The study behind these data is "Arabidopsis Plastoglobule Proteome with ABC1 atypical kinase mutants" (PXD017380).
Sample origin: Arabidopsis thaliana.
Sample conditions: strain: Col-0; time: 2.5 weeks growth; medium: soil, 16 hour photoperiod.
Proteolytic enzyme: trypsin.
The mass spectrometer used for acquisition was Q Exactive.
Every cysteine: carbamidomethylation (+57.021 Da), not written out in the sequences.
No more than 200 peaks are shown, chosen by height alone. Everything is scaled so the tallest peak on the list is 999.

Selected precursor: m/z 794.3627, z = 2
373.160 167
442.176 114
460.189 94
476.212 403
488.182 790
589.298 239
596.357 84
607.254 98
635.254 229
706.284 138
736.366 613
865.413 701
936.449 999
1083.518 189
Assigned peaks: 476.21 is y4; 589.30 is y5 +L; 736.37 is y6 +F; 865.41 is y7 +E; 936.45 is y8 +A; 1083.52 is y9 +F; 488.18 is b4-NH3; 635.25 is b5-NH3; 706.28 is b6-NH3
Proposed sequence: QFNDFAEFLGDER (0.99)
Modifications: none
Molecular formula: C71H98N18O24
Monoisotopic mass: 1586.7001 Da
Precursor mass error: +6.7 ppm
Explained intensity: 89%
Backbone bonds with an ion: 6 of 12
Observed mass: 1586.711 Da